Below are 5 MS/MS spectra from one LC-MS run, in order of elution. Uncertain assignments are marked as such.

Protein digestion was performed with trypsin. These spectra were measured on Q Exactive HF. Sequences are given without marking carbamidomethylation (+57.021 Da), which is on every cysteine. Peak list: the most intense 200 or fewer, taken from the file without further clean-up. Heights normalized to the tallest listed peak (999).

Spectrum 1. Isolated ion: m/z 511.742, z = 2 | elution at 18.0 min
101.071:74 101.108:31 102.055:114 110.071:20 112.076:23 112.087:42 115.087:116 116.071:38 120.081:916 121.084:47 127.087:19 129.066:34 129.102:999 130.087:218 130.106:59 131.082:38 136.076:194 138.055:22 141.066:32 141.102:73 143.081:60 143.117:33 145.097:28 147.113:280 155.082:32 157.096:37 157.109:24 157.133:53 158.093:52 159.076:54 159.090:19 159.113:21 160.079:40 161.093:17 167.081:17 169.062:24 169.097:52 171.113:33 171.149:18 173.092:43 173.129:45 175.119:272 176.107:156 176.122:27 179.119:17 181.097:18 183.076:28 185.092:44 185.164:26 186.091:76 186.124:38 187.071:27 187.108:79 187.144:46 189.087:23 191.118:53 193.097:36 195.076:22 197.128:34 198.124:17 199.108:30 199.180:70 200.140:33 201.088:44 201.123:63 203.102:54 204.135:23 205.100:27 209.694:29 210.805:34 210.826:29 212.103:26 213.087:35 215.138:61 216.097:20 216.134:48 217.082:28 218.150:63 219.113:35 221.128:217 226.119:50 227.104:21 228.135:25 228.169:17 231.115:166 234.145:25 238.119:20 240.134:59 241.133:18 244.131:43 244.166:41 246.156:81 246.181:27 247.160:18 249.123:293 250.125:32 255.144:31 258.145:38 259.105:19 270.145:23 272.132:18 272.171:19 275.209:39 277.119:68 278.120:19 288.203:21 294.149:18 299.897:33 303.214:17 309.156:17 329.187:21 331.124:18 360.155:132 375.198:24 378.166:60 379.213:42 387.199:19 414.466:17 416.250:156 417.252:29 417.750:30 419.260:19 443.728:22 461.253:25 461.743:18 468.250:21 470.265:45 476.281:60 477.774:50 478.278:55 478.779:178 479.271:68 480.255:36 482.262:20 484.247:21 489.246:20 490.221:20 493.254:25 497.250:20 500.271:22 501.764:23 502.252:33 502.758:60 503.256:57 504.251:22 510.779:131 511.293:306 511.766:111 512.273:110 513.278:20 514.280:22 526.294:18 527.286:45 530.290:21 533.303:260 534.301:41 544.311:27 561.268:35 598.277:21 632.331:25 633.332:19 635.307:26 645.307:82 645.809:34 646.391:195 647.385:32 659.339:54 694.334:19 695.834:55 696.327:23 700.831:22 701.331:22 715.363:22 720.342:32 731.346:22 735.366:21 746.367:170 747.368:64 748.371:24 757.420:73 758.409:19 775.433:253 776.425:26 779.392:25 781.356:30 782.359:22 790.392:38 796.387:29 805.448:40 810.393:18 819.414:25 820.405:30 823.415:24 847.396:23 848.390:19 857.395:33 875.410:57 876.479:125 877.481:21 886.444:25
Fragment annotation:
147.113 y1 +K
218.150 y2 +A
416.250 y4 +PT
544.311 y5 +Q
659.339 y6 +N[Deamidated]
746.367 y7 +S
875.410 y8 +E
277.119 b2 +FE
129.102 y1-H2O
130.087 y1-NH3
200.140 y2-H2O
201.123 y2-NH3
526.294 y5-H2O
527.286 y5-NH3
857.395 y8-H2O
259.105 b2-H2O
249.123 a2
270.145 PTA internal
331.124 SN[Deamidated]Q internal
101.071 imm Q
101.108 imm K
102.055 imm E
120.081 imm F
121.084 imm F M+1
130.106 y1-H2O M+1
250.125 a2 M+1
278.120 b2 M+1
417.252 y4 M+1
747.368 y7 M+1
748.371 y7 M+2
Possible sequences:
1) FESN[Deamidated]QPTAK, more likely than not, 70%
2) FESNQ[Deamidated]PTAK, less likely, 25%

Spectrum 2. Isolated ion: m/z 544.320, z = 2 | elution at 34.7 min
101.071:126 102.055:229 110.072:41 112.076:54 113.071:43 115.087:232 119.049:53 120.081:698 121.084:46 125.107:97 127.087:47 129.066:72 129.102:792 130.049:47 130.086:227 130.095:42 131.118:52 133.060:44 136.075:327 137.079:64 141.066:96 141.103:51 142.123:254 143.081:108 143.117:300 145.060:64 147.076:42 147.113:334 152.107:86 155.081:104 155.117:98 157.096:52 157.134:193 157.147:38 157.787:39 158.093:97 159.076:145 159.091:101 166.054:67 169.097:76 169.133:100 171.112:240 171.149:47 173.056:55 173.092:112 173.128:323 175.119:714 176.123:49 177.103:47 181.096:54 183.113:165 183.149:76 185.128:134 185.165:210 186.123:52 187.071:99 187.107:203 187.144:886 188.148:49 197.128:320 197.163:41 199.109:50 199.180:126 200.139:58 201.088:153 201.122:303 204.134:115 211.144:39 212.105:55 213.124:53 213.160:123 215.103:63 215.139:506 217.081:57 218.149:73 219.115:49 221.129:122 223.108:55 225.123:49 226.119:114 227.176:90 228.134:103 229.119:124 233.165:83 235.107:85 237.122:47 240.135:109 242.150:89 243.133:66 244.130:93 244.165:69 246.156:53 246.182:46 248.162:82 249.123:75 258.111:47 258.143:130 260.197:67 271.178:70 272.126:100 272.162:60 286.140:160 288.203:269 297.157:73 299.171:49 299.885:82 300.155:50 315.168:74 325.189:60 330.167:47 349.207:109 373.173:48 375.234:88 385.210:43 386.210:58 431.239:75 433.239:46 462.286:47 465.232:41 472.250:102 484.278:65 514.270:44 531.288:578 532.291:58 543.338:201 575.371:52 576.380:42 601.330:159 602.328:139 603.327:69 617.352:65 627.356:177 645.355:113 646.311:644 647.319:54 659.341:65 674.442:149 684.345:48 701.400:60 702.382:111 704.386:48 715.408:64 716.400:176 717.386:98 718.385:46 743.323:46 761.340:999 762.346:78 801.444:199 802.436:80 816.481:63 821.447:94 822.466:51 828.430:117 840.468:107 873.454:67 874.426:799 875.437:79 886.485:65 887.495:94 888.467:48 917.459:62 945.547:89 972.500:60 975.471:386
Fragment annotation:
147.113 y1 +K
248.162 y2 +T
349.207 y3 +T
575.371 y5 +II
674.442 y6 +V
143.081 b2 +AA
258.111 b3 +N[Deamidated]
129.102 y1-H2O
130.086 y1-NH3
822.466 b9-H2O
115.087 a2
Possible sequences:
1) AAN[Deamidated]GVVIITTK, about even, 60%

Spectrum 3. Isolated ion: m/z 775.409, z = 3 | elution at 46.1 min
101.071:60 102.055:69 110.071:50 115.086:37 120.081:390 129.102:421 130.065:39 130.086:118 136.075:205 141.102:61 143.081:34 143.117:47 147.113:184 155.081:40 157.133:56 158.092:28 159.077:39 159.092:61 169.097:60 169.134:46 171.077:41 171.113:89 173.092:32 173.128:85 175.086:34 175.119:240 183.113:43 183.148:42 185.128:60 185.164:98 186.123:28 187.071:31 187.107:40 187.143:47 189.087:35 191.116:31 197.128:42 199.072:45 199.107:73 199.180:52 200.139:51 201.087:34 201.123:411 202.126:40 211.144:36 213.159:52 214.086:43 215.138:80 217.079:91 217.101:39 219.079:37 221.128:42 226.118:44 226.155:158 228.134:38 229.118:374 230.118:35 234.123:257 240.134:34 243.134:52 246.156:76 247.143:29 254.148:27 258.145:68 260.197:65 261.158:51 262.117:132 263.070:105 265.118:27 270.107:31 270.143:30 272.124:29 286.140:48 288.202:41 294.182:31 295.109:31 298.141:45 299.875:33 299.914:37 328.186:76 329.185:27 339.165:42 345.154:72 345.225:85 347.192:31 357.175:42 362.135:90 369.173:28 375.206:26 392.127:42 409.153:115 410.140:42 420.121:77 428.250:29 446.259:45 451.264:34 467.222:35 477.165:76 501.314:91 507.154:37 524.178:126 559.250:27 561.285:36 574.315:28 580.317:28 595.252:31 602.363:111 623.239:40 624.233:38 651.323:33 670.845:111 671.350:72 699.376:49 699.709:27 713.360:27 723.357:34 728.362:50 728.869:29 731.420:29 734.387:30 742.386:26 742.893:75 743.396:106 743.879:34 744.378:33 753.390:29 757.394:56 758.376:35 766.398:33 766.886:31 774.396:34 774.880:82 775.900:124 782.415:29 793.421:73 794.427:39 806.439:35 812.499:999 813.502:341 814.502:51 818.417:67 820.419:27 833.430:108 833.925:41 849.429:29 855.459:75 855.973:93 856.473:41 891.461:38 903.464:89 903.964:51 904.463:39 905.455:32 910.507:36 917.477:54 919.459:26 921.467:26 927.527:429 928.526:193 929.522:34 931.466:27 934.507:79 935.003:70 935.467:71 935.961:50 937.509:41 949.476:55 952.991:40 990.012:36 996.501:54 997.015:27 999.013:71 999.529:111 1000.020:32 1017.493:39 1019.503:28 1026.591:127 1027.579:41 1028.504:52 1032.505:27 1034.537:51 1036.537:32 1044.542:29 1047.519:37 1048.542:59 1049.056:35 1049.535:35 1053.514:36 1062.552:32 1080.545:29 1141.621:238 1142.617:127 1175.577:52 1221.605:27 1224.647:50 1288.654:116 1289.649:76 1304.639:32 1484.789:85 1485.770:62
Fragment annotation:
147.113 y1 +K
347.192 y3 +AE
446.259 y4 +V
561.285 y5 +D
818.417 y7 +EK
917.477 y8 +V
1175.577 y10 +EQ[Deamidated]
1288.654 y11 +L
1484.789 y13 +PV
742.893 y13 2+
855.459 y15 2+ +PK
934.507 y17 2+ +SA
999.013 y18 2+ +E
1048.542 y19 2+ +V
699.376 y19 3+
229.118 b2 +DL
328.186 b3 +V
937.509 b9
129.102 y1-H2O
130.086 y1-NH3
258.145 y2-H2O
329.185 y3-H2O
428.250 y4-H2O
1028.504 y9-H2O
734.387 y13-NH3 2+
990.012 y18-H2O 2+
931.466 b17-NH3 2+
1080.545 b20-H2O 2+
201.123 a2
286.140 DVA internal
102.055 imm E
202.126 a2 M+1
699.709 y19 3+ M+1
743.396 y13 2+ M+1
935.003 y17 2+ M+1
1289.649 y11 M+1
Possible sequences:
1) DLVESAPKPVLEQ[Deamidated]VEKDVAEK, highly likely, 95%
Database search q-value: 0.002

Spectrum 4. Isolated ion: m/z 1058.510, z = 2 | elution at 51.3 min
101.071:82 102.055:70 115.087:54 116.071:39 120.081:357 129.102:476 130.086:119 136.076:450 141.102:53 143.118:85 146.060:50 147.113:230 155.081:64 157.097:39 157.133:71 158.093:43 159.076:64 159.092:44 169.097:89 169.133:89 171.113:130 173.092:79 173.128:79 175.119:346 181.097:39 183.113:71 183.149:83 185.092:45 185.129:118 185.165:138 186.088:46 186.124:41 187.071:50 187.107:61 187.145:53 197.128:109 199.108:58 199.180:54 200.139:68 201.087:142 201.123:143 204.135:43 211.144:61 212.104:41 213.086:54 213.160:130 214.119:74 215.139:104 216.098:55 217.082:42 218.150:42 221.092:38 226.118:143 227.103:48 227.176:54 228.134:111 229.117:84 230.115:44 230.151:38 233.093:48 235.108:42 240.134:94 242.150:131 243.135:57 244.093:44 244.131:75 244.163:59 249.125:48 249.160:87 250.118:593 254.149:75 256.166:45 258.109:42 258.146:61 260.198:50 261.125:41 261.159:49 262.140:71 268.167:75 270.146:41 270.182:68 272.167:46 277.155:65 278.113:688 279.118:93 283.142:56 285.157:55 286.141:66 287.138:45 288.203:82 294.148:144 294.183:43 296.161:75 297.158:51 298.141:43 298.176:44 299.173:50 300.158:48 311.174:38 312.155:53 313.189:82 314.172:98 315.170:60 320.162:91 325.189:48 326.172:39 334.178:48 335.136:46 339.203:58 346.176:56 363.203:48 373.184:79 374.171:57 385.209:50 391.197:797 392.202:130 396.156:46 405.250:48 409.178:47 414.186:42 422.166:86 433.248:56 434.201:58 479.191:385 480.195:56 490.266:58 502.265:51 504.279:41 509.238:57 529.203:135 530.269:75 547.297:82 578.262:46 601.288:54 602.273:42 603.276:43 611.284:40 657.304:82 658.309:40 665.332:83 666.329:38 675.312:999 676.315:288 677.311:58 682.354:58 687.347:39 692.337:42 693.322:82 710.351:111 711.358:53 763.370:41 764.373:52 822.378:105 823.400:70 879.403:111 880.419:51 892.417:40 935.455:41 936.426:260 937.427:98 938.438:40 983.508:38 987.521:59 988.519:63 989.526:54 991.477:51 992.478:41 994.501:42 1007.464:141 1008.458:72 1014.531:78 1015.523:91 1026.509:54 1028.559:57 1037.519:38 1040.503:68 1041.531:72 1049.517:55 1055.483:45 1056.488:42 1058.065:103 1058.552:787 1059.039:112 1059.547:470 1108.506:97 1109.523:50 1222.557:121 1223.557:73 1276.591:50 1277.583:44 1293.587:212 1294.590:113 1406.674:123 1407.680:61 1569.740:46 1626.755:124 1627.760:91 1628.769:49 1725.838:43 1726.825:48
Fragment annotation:
147.113 y1 +K
294.148 y2 +M[Oxidation]
391.197 y3 +P
490.266 y4 +V
547.297 y5 +G
710.351 y6 +Y
187.071 b2 +GQ[Deamidated]
300.158 b3 +I
530.269 b5 +MV
1406.674 b13
1569.740 b14 +Y
1626.755 b15 +G
1725.838 b16 +V
129.102 y1-H2O
130.086 y1-NH3
230.151 y2-CH4SO
374.171 y3-NH3
693.322 y6-NH3
159.076 a2
1026.509 prec-CH4SO 2+
1049.517 prec-H2O 2+
136.076 imm Y
392.202 y3 M+1
711.358 y6 M+1
1407.680 b13 M+1
1627.760 b15 M+1
1628.769 b15 M+2
Possible sequences:
1) GQ[Deamidated]IMVMTYPLVGN[Deamidated]YGVPM[Oxidation]K, less likely, 35%

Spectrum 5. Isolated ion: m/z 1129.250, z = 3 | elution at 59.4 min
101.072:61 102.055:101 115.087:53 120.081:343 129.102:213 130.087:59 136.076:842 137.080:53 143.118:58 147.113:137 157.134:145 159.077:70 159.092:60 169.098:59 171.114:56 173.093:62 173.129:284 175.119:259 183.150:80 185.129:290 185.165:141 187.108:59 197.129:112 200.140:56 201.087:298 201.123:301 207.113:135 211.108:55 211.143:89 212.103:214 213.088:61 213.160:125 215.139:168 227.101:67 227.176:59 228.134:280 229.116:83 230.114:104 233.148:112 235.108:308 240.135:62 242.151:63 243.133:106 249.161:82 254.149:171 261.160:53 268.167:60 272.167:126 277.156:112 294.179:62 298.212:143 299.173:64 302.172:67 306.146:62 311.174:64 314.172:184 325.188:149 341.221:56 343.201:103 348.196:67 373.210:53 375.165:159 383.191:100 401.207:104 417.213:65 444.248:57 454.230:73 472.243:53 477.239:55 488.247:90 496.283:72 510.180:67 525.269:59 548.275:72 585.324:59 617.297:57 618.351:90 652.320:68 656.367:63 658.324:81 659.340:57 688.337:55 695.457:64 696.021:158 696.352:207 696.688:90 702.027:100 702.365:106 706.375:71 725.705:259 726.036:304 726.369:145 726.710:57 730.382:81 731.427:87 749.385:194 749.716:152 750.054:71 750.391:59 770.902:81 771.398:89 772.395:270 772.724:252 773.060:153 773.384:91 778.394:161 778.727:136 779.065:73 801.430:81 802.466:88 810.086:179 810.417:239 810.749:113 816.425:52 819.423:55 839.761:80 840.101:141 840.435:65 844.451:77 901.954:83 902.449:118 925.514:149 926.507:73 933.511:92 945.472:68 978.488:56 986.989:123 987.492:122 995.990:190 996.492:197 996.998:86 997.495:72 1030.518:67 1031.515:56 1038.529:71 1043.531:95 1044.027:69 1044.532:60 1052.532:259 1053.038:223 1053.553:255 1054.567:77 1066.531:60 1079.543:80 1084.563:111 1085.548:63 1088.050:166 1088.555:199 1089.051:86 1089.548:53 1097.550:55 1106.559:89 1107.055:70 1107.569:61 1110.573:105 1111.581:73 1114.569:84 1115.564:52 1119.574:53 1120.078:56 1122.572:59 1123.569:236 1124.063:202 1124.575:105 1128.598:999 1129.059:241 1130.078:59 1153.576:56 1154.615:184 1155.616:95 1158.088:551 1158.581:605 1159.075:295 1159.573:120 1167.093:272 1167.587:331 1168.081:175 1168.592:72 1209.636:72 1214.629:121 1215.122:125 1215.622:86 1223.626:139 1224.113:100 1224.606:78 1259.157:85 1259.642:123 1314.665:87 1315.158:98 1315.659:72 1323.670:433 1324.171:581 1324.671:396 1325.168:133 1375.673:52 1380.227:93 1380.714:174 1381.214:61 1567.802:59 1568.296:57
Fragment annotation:
233.148 y2 +IT
1209.636 y12
185.129 b2 +AL
298.212 b3 +L
695.457 b7
925.514 b9 +DD
1154.615 b11 +QT
706.375 b13 2+ +KE
770.902 b14 2+ +E
901.954 b16 2+ +FD
945.472 b17 2+ +S
995.990 b18 2+ +T
1052.532 b19 2+ +L
1088.050 b20 2+ +A
1123.569 b21 2+ +A
1167.093 b22 2+ +S
1223.626 b23 2+ +I
1259.157 b24 2+ +A
1323.670 b25 2+ +E
102.055 y1-H2O
215.139 y2-H2O
302.172 y3-H2O
373.210 y4-H2O
444.248 y5-H2O
1106.559 y21-H2O 2+
986.989 b18-H2O 2+
1043.531 b19-H2O 2+
1079.543 b20-NH3 2+
1114.569 b21-H2O 2+
1158.088 b22-H2O 2+
1214.629 b23-H2O 2+
1314.665 b25-H2O 2+
157.134 a2
1122.572 prec-H2O 3+
143.118 GL-CO internal
159.077 AS internal
171.114 GL internal
173.093 AE-CO internal
173.129 SI-CO internal
201.087 AE internal
201.123 SI internal
207.113 YA-CO internal
212.103 QT-H2O internal
227.176 LL internal
230.114 QT internal
235.108 YA internal
242.151 LAG internal
243.133 EI internal
249.161 IY-CO internal
277.156 IY internal
306.146 YAA internal
314.172 IAE internal
343.201 LAAS internal
101.072 imm Q
120.081 imm F
136.076 imm Y
137.080 imm Y M+1
771.398 b14 2+ M+1
902.449 b16 2+ M+1
987.492 b18-H2O 2+ M+1
996.492 b18 2+ M+1
996.998 b18 2+ M+2
997.495 b18 2+ M+3
1044.027 b19-H2O 2+ M+1
1044.532 b19-H2O 2+ M+2
1053.038 b19 2+ M+1
1088.555 b20 2+ M+1
1089.051 b20 2+ M+2
1089.548 b20 2+ M+3
1107.055 y21-H2O 2+ M+1
1124.063 b21 2+ M+1
1155.616 b11 M+1
1158.581 b22-H2O 2+ M+1
1159.075 b22-H2O 2+ M+2
1159.573 b22-H2O 2+ M+3
1167.587 b22 2+ M+1
1168.081 b22 2+ M+2
1168.592 b22 2+ M+3
1215.122 b23-H2O 2+ M+1
1215.622 b23-H2O 2+ M+2
1315.158 b25-H2O 2+ M+1
1315.659 b25-H2O 2+ M+2
1324.171 b25 2+ M+1
1324.671 b25 2+ M+2
1325.168 b25 2+ M+3
Possible sequences:
1) ALLAGLRDDQTKEEFDSTLAASIAEIYAASIT selected as M+2, almost certain, 99%